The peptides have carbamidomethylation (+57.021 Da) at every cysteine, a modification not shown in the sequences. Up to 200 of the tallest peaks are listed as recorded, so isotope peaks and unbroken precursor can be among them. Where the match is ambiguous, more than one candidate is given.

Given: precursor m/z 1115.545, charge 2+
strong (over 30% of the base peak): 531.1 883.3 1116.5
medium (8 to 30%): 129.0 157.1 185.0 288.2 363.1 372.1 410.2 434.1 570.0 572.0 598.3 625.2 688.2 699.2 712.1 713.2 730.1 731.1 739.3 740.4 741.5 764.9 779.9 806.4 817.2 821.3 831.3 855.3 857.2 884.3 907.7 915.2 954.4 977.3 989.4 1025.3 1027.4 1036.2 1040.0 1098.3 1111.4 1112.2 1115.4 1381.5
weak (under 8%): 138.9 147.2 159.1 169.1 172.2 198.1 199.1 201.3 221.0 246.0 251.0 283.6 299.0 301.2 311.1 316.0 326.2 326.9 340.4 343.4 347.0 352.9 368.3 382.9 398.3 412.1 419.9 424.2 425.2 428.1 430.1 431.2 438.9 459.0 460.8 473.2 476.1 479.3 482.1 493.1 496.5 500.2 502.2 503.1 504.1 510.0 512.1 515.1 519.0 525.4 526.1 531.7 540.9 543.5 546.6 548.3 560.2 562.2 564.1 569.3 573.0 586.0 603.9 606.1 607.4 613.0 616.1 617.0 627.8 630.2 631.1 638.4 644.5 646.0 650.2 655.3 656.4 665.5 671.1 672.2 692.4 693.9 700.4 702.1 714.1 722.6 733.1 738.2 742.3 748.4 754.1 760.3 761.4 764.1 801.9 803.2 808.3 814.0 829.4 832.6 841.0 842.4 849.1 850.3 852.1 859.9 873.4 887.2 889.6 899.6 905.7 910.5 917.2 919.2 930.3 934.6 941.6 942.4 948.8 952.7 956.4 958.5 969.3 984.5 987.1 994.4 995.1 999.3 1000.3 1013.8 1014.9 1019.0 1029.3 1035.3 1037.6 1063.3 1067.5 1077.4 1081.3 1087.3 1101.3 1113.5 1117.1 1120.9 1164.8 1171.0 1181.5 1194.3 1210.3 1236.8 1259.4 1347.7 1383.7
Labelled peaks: 363.1 (y3); 434.1 (y4); 531.1 (y5); 699.2 (y7); 883.3 (y9); 954.4 (y10); 1025.3 (y11); 1381.5 (y15); 562.2 (b6); 129.0 (y1-H2O); 430.1 (b5-H2O); 631.1 (b7-H2O); 831.3 (b9-H2O); 999.3 (b11-H2O); 1101.3 (b12-NH3); 989.4 (a11); 884.3 (y9+i)
Peptide matches:
  SATTSNSVTPATSAAPSPAPASEK (prob. 99%)
Modified residues: none
Molecular formula: C92H152N26O38
Calculated monoisotopic mass: 2229.0761 Da
Neutral mass: 2229.075 Da
Stretches of unproven order: S1-N6, S7-T9, P10-S13, P16-S17, P18-A19, S22-K24

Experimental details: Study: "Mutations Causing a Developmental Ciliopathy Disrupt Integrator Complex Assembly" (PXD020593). Organisms in this study: Drosophila melanogaster and Homo sapiens. Proteins were subjected to digestion with trypsin. Source instrument: Orbitrap Fusion. Expect fragment mass errors of up to 0.5 m/z.